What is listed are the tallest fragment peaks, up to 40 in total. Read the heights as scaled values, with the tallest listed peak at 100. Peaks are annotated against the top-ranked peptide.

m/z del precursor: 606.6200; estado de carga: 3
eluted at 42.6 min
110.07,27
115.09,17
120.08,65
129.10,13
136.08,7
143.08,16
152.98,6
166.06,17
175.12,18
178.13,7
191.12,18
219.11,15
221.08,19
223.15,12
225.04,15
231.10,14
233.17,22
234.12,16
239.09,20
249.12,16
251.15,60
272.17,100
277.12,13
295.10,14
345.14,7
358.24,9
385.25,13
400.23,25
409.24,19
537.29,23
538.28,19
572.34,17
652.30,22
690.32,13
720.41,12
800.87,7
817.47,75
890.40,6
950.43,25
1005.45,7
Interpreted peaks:
  175.12 y1 +R
  272.17 y2 +P
  400.23 y3 +Q
  537.29 y4 +H
  219.11 b2 +FA
  690.32 b6
  1005.45 b8 +WE
  191.12 a2
  110.07 imm H
  120.08 imm F
Leading candidate: FAAERDWEQFHQPR via the M+1 peak, probability 85%; or FAAERDWEQ(+0.98)FHQPR, probability 5%
Deamidation and a 13C precursor both add about 1 Da.
Mods: none
Chemical formula: C82H113N25O23
Theoretical neutral mass: 1815.8441 Da
Share of listed intensity explained: 37%
Bond coverage: 7 of 13
From protein: dCTP pyrophosphatase 1 (DCTPP1, Q9H773)
Location: 41-54
Neutral mass: 1816.838 Da (M+1 peak)
Order not shown by the fragments: F1-A2, A3-D6, W7-E8, Q9-F10

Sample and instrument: The sample analysed here came from Homo sapiens. Fragmentation = HCD.